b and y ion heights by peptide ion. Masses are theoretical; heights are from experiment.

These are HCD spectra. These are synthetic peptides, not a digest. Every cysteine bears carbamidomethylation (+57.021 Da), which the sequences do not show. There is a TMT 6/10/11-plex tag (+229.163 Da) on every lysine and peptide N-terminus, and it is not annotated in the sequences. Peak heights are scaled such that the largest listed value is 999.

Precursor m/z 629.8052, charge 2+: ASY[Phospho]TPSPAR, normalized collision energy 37
175.12 999 y1
246.16 90 y2
301.21 370 b1
343.21 859 y3
388.24 160 b2
430.24 50 y4
527.29 330 y5
628.34 100 y6
631.27 150 b3
732.32 519 b4
829.37 40 b5
916.40 350 b6
958.40 210 y8

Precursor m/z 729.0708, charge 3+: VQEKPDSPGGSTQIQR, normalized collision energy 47
175.12 999 y1
303.18 180 y2
329.24 699 b1
416.26 100 y3
457.30 589 b2
472.30 370 b4²⁺
520.83 30 b5²⁺
544.32 80 y4
578.34 929 b6²⁺
586.34 490 b3
621.86 180 b7²⁺
645.37 90 y5
698.90 70 b9²⁺
727.41 100 b10²⁺
732.40 60 y6
770.92 70 b11²⁺
821.45 30 b12²⁺
846.44 200 y8
943.50 340 y9
1030.53 839 y10
1145.55 50 y11
1155.68 30 b6
1242.61 220 y12

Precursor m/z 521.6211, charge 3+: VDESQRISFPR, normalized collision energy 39
175.12 575 y1
272.17 333 y2
329.24 212 b1
388.23 61 y6²⁺
419.24 151 y3
444.27 999 b2
452.26 61 y7²⁺
472.75 303 b6²⁺
495.78 484 y8²⁺
506.27 757 y4
529.30 61 b7²⁺
560.30 726 y9²⁺
572.81 333 b8²⁺
573.31 908 b3
617.81 121 y10²⁺
619.36 484 y5
646.35 212 b9²⁺
660.34 242 b4
694.87 151 b10²⁺
788.40 91 b5

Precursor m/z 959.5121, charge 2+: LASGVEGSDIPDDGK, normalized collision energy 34
343.25 330 b1
376.28 90 y1
414.29 300 b2
433.30 999 y2
501.32 160 b3
548.32 330 y3
558.34 190 b4
657.41 220 b5
663.35 40 y4
760.40 799 y5
786.46 210 b6
843.48 70 b7
873.49 360 y6
930.51 40 b8
988.51 60 y7
1045.54 679 b9
1075.55 30 y8
1132.57 160 y9
1158.62 290 b10
1261.61 120 y10
1370.70 130 b12
1417.70 40 y12
1485.73 180 b13
1504.73 70 y13
1575.77 90 y14